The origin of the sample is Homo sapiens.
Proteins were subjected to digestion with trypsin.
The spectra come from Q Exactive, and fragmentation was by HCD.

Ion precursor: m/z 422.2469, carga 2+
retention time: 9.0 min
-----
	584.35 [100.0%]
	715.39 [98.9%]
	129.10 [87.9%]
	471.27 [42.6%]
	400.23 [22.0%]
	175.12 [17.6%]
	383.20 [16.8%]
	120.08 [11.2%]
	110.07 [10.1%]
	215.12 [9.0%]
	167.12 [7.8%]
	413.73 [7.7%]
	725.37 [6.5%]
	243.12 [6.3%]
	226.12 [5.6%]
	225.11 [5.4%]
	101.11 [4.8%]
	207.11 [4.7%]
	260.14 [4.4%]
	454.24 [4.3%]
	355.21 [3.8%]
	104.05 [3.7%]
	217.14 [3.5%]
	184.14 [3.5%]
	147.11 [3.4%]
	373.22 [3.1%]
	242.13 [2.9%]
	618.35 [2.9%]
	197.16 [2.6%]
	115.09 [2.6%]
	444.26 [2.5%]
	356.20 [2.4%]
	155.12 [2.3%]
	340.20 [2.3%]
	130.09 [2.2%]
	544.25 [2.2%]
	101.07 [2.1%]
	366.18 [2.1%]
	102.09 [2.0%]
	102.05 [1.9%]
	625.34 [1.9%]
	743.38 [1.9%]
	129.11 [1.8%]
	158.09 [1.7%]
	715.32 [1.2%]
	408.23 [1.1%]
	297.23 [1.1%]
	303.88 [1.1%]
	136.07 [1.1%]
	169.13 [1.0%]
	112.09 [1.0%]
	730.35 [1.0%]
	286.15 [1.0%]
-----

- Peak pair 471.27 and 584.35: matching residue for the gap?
  They sit 113.08 apart, and that matches leucine or isoleucine (L/I) (residue mass 113.08).

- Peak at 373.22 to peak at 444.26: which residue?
  The observed gap, 71.04, agrees with the residue mass of alanine (A), 71.04.

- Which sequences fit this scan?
  KMIAPQR, near certain

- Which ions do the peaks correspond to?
  584.35: y5, 715.39: y6, 471.27: y4, 400.23: y3, 175.12: y1, 383.20: y3-NH3, 413.73: parent-NH3++, 243.12: b2-NH3, 226.12: int(PQ), 101.11: a1, 260.14: b2, 454.24: y4-NH3, 355.21: b3-H2O, 104.05: imm(M), 373.22: b3, 242.13: b2-H2O, 444.26: b4, 356.20: b3-NH3, 101.07: imm(Q), 158.09: y1-NH3, 112.09: imm(R-NH3), 286.15: y2-NH3

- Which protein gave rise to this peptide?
  Mitochondrial inner membrane m-AAA protease component paraplegin (SPG7, Q9UQ90), residues 756 to 762.

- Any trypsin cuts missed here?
  Missed cleavage count: 1; located after K1.

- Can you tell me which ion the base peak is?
  m/z 584.35 is labelled y5, which refers to the last 5 residues (IAPQR), charge 1+.

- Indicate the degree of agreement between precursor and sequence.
  theoretical_mz=422.2471; error=-0.5 ppm.